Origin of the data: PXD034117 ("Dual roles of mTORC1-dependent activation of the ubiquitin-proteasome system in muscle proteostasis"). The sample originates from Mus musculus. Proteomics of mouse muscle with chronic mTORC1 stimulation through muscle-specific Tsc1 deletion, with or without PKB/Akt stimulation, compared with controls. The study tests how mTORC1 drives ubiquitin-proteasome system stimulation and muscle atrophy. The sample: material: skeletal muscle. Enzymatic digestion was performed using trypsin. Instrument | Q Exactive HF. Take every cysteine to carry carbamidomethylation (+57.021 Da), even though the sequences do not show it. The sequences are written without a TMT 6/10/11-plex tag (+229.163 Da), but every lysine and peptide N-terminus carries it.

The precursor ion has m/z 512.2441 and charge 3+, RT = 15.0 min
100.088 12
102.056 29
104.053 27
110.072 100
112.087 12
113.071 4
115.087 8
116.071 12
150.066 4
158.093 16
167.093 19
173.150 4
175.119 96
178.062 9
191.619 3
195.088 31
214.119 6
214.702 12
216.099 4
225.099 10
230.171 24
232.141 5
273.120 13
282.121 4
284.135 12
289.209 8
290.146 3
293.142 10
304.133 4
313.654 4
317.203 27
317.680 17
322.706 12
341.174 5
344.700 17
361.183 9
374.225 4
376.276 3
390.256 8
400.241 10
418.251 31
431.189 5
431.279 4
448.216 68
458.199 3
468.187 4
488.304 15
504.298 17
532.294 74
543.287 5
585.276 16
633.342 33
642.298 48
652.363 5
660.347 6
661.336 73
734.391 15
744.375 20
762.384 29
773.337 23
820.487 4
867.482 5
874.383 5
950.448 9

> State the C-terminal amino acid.
R (arginine).

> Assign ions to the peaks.
110.07 H immonium, 175.12 y1, 532.29 b3, 661.34 b4, 448.22 y4, 642.30 y6, 633.34 a4, 418.25 b2, 195.09 int(GH), 102.06 E immonium, 762.38 b5, 104.05 M immonium, 317.20 b1, 230.17 tag ion, 773.34 y7, 744.38 b5-H2O, 167.09 int(GH-CO), 504.30 a3, 585.28 y5, 158.09 y1-NH3, 734.39 a5, 273.12 y2-NH3, 284.14 y5-H2O++, 112.09 R-NH3 immonium, 225.10 int(HS), 400.24 b2-H2O, 293.14 y5++, 361.18 y3, 950.45 b7, 390.26 a2, 289.21 a1, 874.38 y8, 431.19 y4-NH3, 282.12 int(GHS), 216.10 y4-NH3++, 290.15 y2

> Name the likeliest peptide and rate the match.
STNETMGHSADR
Estimated probability: 99%

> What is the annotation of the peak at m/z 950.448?
m/z 950.448 is labelled b7, which refers to the first 7 residues (STNETMG), charge 1+.

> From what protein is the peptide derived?
Trifunctional enzyme subunit beta, mitochondrial (Hadhb, Q99JY0), residues 219 to 230.

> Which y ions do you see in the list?
y1, y2, y3, y4, y5, y6, y7 and y8.

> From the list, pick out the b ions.
b1, b2, b3, b4, b5 and b7.